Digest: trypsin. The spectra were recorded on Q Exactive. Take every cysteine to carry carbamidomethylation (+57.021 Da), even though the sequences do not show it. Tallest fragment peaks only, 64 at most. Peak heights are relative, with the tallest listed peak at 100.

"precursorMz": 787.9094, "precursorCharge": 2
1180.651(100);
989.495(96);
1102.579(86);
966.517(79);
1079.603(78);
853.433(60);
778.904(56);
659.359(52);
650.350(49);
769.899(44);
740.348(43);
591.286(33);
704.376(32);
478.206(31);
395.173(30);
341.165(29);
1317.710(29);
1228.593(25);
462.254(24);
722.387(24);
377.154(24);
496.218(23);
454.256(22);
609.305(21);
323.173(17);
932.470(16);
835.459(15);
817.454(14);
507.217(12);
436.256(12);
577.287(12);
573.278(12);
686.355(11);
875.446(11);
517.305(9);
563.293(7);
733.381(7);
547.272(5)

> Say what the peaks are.
462.254 (y4); 577.287 (y5); 740.348 (y6); 853.433 (y7); 966.517 (y8); 1079.603 (y9); 1180.651 (y10); 1317.710 (y11); 659.359 (y11^2+); 395.173 (b3); 496.218 (b4); 609.305 (b5); 722.387 (b6); 1228.593 (b10); 650.350 (y11-H2O^2+); 377.154 (b3-H2O); 478.206 (b4-H2O); 591.286 (b5-H2O); 704.376 (b6-H2O); 817.454 (b7-H2O); 778.904 (parent-H2O^2+)

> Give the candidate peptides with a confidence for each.
EQHTLIIYDDLSK
Estimated probability: 99%
Another precursor seems to contribute: GVTTIIGGGDSVAAVEK/2 at m/z 787.43, with 875.446 (y9); 932.470 (y10); 989.495 (y11); 1102.579 (y12)